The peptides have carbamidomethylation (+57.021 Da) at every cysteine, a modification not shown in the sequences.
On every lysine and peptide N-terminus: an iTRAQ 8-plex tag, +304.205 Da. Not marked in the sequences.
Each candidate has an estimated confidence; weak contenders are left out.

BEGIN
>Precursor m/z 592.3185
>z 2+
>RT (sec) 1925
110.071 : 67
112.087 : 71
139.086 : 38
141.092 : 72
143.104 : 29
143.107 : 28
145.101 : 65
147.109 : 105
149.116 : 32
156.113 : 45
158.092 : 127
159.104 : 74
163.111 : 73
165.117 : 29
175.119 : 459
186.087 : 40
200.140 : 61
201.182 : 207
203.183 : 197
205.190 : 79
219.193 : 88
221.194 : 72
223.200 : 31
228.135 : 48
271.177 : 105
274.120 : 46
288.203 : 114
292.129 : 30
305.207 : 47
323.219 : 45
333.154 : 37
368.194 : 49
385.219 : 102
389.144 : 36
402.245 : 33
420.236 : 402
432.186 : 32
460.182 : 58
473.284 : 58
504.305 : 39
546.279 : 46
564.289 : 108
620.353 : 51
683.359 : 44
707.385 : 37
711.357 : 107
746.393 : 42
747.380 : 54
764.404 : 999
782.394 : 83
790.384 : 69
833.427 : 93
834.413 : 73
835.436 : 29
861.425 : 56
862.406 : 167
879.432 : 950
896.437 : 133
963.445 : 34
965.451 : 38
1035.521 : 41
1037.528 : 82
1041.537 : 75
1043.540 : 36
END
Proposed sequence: N[Deamidated]GSFANLR (very high, 99%)
Monoisotopic mass: 1182.6300 Da | Bonds covered: 7 of 7 | Protein: Spermine synthase (SMS, A0A452DU00) | Residues: 49-56 | Species: Capra hircus
What each peak is:
175.119 → y1
288.203 → y2
402.245 → y3
473.284 → y4
620.353 → y5
707.385 → y6
764.404 → y7
420.236 → b1
564.289 → b3
711.357 → b4
782.394 → b5
896.437 → b6
158.092 → y1-17
271.177 → y2-17
385.219 → y3-17
746.393 → y7-18
747.380 → y7-17
546.279 → b3-18
879.432 → b6-17
186.087 → internal AN
200.140 → internal NL-28
228.135 → internal NL
274.120 → internal GSF-18
292.129 → internal GSF
333.154 → internal FAN
112.087 → imm R-17

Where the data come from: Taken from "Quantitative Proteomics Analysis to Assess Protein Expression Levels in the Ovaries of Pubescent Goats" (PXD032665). Source species: Capra hircus. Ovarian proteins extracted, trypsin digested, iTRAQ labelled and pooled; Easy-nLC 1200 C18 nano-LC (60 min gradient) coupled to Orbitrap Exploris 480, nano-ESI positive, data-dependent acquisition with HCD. The sample: strain: Anhui white goat; material: ovary; itraq mix: prepubertal and pubertal ovaries. For digestion, trypsin was used.